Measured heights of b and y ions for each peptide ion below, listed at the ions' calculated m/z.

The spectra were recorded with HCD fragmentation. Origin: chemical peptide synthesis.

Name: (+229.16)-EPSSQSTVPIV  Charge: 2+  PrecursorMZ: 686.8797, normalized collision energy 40
328.223	100.0% "y3"
359.213	97.0% "b1"
946.468	70.0% "b7"
231.170	48.0% "y2"
845.420	47.0% "b6"
630.330	46.0% "b4"
543.298	44.0% "b3"
758.388	44.0% "b5"
1045.536	15.0% "b8"

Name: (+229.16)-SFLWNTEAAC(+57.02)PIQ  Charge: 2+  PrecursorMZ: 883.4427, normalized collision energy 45
577.355	100.0% "b3"
464.271	77.0% "b2"
147.076	47.0% "y1"
317.202	40.0% "b1"
763.434	36.0% "b4"
877.477	29.0% "b5"
260.160	17.0% "y2"
357.213	11.0% "y3"
1107.567	11.0% "b7"
978.525	9.0% "b6"
1178.604	3.0% "b8"
517.244	2.0% "y4"

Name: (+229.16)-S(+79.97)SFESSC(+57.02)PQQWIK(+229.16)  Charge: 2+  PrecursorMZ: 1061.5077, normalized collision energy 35
376.276	100.0% "y1"
1028.609	53.0% "y6"
489.360	44.0% "y2"
675.439	40.0% "y3"
803.498	21.0% "y4"
397.169	12.0% "b1"
760.312	12.0% "b4"
1362.704	10.0% "y9"
1275.672	9.0% "y8"
1094.406	8.0% "b7"
1188.640	8.0% "y7"
631.269	6.0% "b3"
1491.746	5.0% "y10"

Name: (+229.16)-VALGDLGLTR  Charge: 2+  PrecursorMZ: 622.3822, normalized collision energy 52
175.119	100.0% "y1"
329.239	75.0% "b1"
400.276	57.0% "b2"
685.408	54.0% "b5"
559.356	43.0% "y5"
276.167	15.0% "y2"
513.360	13.0% "b3"
570.381	10.0% "b4"
446.272	8.0% "y4"
855.514	7.0% "b7"
798.492	5.0% "b6"
389.251	4.0% "y3"
731.405	2.0% "y7"
915.526	2.0% "y9"
674.383	1.0% "y6"
844.489	1.0% "y8"

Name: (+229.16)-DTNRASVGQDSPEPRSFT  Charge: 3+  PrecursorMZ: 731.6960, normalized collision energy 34
637.320	100.0% "b10^2"
607.320	70.0% "y5"
793.884	45.0% "b13^2"
920.447	21.0% "y8"
680.836	19.0% "b11^2"
345.197	16.0% "b1"
358.698	12.0% "b4^2"
579.807	9.0% "b9^2"
833.415	8.0% "y7"
437.733	6.0% "b6^2"
515.778	5.0% "b8^2"
729.363	5.0% "b12^2"
924.945	5.0% "y17^2"
446.245	4.0% "b2"
487.267	4.0% "b7^2"
1220.554	4.0% "y11"
417.211	3.0% "y7^2"
560.288	3.0% "b3"
1035.474	3.0% "y9"
120.066	2.0% "y1"
267.134	2.0% "y2"
394.217	2.0% "b5^2"
510.267	1.0% "y4"
716.389	1.0% "b4"
736.362	1.0% "y6"
842.410	1.0% "b14^2"
874.422	1.0% "y16^2"
1273.633	1.0% "b10"

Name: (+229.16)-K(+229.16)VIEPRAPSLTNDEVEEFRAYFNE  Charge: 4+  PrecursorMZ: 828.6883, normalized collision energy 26
670.386	100.0% "b14^3"
703.409	84.7% "b15^3"
1017.550	84.7% "b22^3"
968.527	72.9% "b21^3"
627.372	45.9% "b13^3"
789.437	44.7% "b17^3"
262.103	43.5% "y2"
746.423	41.2% "b16^3"
1005.075	34.1% "b14^2"
1204.527	30.6% "y9"
148.060	24.7% "y1"
409.172	24.7% "y3"
464.815	20.0% "b4^2"
946.442	20.0% "y7"
914.173	18.8% "b20^3"
1055.564	18.8% "b23^3"
1075.484	18.8% "y8"
890.494	15.3% "b19^3"
799.373	12.9% "y6"
826.019	12.9% "b11^2"
1303.595	12.9% "y10"
940.554	11.8% "b13^2"
589.029	9.4% "b12^3"
883.040	9.4% "b12^2"
572.235	7.1% "y4"
838.460	5.9% "b18^3"
400.294	4.7% "b3^2"
551.015	4.7% "b11^3"
775.495	4.7% "b10^2"

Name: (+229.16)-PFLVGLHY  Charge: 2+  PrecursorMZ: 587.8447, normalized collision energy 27
856.549	100.0% "b6"
497.308	69.0% "b7^2"
319.140	55.0% "y2"
743.465	42.0% "b5"
686.444	15.0% "b4"
587.375	13.0% "b3"
489.246	6.0% "y4"
474.291	4.0% "b2"
432.224	3.0% "y3"

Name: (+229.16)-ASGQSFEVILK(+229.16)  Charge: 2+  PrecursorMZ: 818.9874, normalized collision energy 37
936.462	100.0% "b7"
376.276	87.0% "y1"
1035.531	69.0% "b8"
489.360	68.0% "y2"
301.207	48.0% "b1"
602.444	47.0% "y3"
573.319	42.0% "b4"
1148.615	38.0% "b9"
660.351	36.0% "b5"
807.420	27.0% "b6"
701.512	26.0% "y4"
388.239	25.0% "b2"
445.261	17.0% "b3"
830.555	15.0% "y5"
1064.655	14.0% "y7"
1261.699	14.0% "b10"
977.623	12.0% "y6"
1336.767	9.0% "y10"
1249.735	6.0% "y9"
1192.714	3.0% "y8"

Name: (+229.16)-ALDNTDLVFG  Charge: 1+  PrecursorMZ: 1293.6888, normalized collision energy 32
859.436	100.0% "b6"
972.520	54.0% "b7"
529.318	41.0% "b3"
1071.588	38.0% "b8"
301.207	13.0% "b1"
643.361	13.0% "b4"
414.291	10.0% "b2"
1218.657	9.0% "b9"
744.409	8.0% "b5"

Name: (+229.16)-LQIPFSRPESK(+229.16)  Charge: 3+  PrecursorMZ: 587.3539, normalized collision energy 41
471.313	100.0% "b2"
689.403	69.0% "y4"
584.397	68.0% "b3"
343.254	39.0% "b1"
463.308	33.0% "y2"
588.832	28.0% "y8^2"
1176.657	24.0% "y8"
376.276	17.0% "y1"
709.404	16.0% "y10^2"
592.350	14.0% "y3"
536.329	11.0% "b7^2"
345.205	8.0% "y4^2"
645.374	8.0% "y9^2"
649.377	4.0% "b9^2"
423.256	3.0% "y5^2"
466.772	3.0% "y6^2"
1289.741	3.0% "y9"
540.306	2.0% "y7^2"
681.450	2.0% "b4"
692.893	2.0% "b10^2"
1079.605	2.0% "y7"

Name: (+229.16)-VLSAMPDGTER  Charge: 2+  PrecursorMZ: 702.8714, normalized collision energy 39
462.231	100.0% "y4"
329.239	43.0% "b1"
175.119	40.0% "y1"
600.392	34.0% "b4"
731.432	34.0% "b5"
529.355	23.0% "b3"
1076.504	20.0% "y10"
442.323	19.0% "b2"
943.512	18.0% "b7"
963.420	16.0% "y9"
674.310	12.0% "y6"
876.388	6.0% "y8"
1230.624	5.0% "b10"
805.351	4.0% "y7"
304.162	3.0% "y2"
1000.534	3.0% "b8"